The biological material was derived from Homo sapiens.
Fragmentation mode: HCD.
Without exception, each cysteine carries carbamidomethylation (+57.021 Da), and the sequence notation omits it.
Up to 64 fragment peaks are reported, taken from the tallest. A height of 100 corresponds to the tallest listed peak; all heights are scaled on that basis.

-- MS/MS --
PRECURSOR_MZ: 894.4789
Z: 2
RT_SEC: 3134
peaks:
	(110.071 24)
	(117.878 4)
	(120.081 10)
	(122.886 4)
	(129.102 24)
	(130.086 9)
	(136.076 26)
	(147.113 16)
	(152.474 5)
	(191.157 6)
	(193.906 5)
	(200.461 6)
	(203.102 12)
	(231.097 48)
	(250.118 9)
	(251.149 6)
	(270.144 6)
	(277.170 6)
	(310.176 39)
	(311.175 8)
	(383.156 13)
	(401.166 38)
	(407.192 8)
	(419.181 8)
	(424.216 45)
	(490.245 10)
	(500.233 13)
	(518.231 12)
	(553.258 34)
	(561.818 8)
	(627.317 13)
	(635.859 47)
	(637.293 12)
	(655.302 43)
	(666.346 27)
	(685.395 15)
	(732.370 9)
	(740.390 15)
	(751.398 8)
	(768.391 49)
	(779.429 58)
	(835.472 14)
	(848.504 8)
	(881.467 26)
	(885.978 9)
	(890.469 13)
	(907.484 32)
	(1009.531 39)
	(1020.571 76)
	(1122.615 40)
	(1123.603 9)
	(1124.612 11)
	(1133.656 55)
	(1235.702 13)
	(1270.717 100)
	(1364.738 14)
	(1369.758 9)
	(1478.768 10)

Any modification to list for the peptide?
No modifications to list.

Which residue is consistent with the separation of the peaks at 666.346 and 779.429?
Peak-to-peak difference 113.083; matches leucine or isoleucine (L/I), residue mass 113.084.

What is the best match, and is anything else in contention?
TESTVHLIQLLENYK 0.99

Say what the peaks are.
  110.071 Imm-H
  129.102 y1-H2O+
  130.086 y1-NH3+
  136.076 Imm-Y
  147.113 y1+
  203.102 a2+
  231.097 b2+
  251.149 HL internal
  310.176 y2+
  401.166 b4-H2O+
  407.192 y3-NH3+
  419.181 b4+
  424.216 y3+
  500.233 b5-H2O+
  553.258 y4+
  561.818 b10++
  635.859 y10++
  637.293 b6-H2O+
  655.302 b6+
  666.346 y5+
  685.395 y11++
  740.390 a7+
  768.391 b7+
  779.429 y6+
  881.467 b8+
  885.978 precursor-NH3++
  890.469 y7-NH3+
  907.484 y7+
  1009.531 b9+
  1020.571 y8+
  1122.615 b10+
  1133.656 y9+
  1235.702 b11+
  1270.717 y10+
  1364.738 b12+
  1478.768 b13+